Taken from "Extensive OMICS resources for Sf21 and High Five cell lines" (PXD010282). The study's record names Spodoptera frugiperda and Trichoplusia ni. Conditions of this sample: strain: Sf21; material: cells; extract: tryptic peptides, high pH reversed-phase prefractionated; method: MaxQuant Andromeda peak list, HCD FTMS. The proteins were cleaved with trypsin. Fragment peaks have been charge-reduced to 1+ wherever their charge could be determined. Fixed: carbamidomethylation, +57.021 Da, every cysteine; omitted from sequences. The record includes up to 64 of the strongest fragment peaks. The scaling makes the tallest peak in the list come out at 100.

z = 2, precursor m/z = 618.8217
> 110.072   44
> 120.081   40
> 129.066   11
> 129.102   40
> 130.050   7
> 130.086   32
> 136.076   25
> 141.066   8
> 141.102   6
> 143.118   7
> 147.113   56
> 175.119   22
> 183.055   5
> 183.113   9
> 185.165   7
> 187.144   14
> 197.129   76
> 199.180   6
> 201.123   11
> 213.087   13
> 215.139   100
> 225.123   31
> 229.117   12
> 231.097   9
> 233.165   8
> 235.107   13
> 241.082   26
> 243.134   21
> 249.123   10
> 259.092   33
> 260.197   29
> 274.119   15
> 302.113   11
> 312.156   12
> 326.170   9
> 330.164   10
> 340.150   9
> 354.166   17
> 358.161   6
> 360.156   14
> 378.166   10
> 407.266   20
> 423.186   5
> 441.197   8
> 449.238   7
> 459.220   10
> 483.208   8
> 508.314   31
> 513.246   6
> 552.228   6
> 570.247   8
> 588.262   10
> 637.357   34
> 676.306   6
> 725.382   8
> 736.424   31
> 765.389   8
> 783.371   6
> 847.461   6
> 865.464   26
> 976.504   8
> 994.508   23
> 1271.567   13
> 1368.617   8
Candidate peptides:
#1 ELEEVETFIK (prob. 0.99)
Formula: C56H89N11O20; Calculated mass: 1235.6285 Da; Precursor error: +0.3 ppm; Explained intensity: 64%; Backbone bonds with an ion: 8 of 9; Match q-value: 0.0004; Residues the ladder does not order: E1-L2
Matched peaks:
- 215.14: a2
- 147.11: y1
- 120.08: immonium F
- 129.10: y1-H2O
- 637.36: y5
- 259.09: int EE
- 130.09: y1-NH3
- 508.31: y4
- 225.12: b2-H2O
- 736.42: y6
- 260.20: y2
- 865.46: y7
- 241.08: int EE-H2O
- 994.51: y8
- 243.13: b2
- 407.27: y3
- 354.17: b3-H2O
- 360.16: int ETF-H2O
- 213.09: int ET-H2O
- 312.16: int VET-H2O
- 229.12: int EV
- 201.12: int EV-CO
- 378.17: int ETF
- 249.12: int TF
- 330.16: int VET
- 340.15: int EEV-H2O
- 231.10: int ET
- 976.50: y8-H2O
- 483.21: b4-H2O
- 847.46: y7-H2O
- 358.16: int EEV